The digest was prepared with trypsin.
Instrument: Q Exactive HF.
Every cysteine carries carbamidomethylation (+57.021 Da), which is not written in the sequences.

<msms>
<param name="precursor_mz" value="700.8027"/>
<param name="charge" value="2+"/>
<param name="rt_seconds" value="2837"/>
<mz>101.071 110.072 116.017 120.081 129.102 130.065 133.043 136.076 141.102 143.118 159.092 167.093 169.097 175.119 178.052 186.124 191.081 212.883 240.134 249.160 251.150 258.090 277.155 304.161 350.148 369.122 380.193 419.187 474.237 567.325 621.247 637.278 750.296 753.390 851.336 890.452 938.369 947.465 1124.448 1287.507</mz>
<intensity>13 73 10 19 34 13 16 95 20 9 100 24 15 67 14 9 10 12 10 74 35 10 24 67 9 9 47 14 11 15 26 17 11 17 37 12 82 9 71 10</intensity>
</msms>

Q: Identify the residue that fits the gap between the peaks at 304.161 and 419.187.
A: Between the peaks lies a gap of 115.026, matching aspartate (D), for which the residue mass is 115.027.

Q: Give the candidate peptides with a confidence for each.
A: IYWSTESDDER (prob. 99%)

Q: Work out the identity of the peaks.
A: 136.076 is immonium Y; 159.092 is immonium W; 175.119 is y(1); 249.160 is a(2); 277.155 is b(2); 304.161 is y(2); 350.148 is internal-YW; 419.187 is y(3); 621.247 is y(5); 750.296 is y(6); 851.336 is y(7); 938.369 is y(8); 1124.448 is y(9); 1287.507 is y(10)

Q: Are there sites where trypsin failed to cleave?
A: No missed sites.

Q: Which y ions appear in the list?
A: y1, y2, y3, y5, y6, y7, y8, y9 and y10.

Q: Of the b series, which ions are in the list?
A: b2.

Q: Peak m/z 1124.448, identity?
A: The ion y(9) accounts for m/z 1124.448: the last 9 residues (WSTESDDER), charge 1+.